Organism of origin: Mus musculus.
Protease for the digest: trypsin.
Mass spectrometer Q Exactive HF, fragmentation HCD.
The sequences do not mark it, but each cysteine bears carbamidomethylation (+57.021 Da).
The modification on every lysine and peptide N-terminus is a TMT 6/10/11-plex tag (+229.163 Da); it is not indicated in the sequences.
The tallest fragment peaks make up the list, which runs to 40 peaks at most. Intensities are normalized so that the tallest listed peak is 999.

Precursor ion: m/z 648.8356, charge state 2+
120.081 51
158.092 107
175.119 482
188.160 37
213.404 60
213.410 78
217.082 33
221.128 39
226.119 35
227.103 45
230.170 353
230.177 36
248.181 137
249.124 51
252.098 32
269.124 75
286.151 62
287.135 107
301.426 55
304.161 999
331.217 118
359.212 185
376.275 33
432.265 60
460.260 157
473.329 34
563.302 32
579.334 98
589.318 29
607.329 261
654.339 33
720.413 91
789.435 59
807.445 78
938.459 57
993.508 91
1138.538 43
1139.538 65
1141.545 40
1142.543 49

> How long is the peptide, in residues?
It has 9 residues.

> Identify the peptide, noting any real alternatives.
ETFLSADER
Conf.: very high, 99%

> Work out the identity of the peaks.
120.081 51 imm(F)
158.092 107 y1-NH3
175.119 482 y1
188.160 37 n/a
213.404 60 n/a
213.410 78 n/a
217.082 33 n/a
221.128 39 internal TF-CO
226.119 35 n/a
227.103 45 n/a
230.170 353 tag ion
230.177 36 n/a
248.181 137 n/a
249.124 51 internal TF
252.098 32 n/a
269.124 75 n/a
286.151 62 y2-H2O
287.135 107 y2-NH3
301.426 55 n/a
304.161 999 y2
331.217 118 a1
359.212 185 b1
376.275 33 n/a
432.265 60 a2
460.260 157 b2
473.329 34 n/a
563.302 32 n/a
579.334 98 a3
589.318 29 b3-H2O
607.329 261 b3
654.339 33 n/a
720.413 91 b4
789.435 59 b5-H2O
807.445 78 b5
938.459 57 y8
993.508 91 b7
1138.538 43 n/a
1139.538 65 n/a
1141.545 40 n/a
1142.543 49 n/a